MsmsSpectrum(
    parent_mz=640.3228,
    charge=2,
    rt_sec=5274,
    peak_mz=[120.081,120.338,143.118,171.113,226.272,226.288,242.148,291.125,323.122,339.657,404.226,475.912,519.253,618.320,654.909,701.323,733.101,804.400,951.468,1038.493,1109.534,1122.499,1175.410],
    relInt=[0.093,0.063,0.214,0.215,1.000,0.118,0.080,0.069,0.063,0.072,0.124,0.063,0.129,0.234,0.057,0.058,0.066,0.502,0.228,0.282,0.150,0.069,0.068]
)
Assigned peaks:
120.081: immonium F
143.118: a2
171.113: b2
242.148: b3
404.226: y4
519.253: y5
618.320: y6
804.400: y7
951.468: y8
1038.493: y9
1109.534: y10
ID: GLASFWVDSAAR, probability 99%
Modified residues: none; Formula: C58H86N16O17; Calculated monoisotopic mass: 1278.6357 Da; Error: -3.6 ppm; Intensity explained: 56%; Bonds covered: 7 of 11; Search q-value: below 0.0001; Protein match: 4-hydroxy-3-methylbut-2-enyl diphosphate reductase (CHLRE_08g372950v5, A8JEV9); Species: Chlamydomonas reinhardtii; Precursor neutral mass: 1278.631 Da

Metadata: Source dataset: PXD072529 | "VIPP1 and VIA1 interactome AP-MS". The study covers Synechocystis sp. PCC 6803 and Chlamydomonas reinhardtii. The study identifies interaction partners of the chloroplast protein VIA1 and the thylakoid remodelling factor VIPP1, using FLAG and anti-VIPP1 co-immunoprecipitation with mass spectrometry in Chlamydomonas reinhardtii under standard and high light, in wild type and via1 backgrounds, with bead-only or untagged controls. A FLAG IP of a tagged VIA1 ortholog in Synechocystis sp. PCC 6803 tests conservation. Sample details: extract: co-immunoprecipitation eluate, in-gel trypsin digest. Digestion: trypsin. Note that fragmentation was by HCD.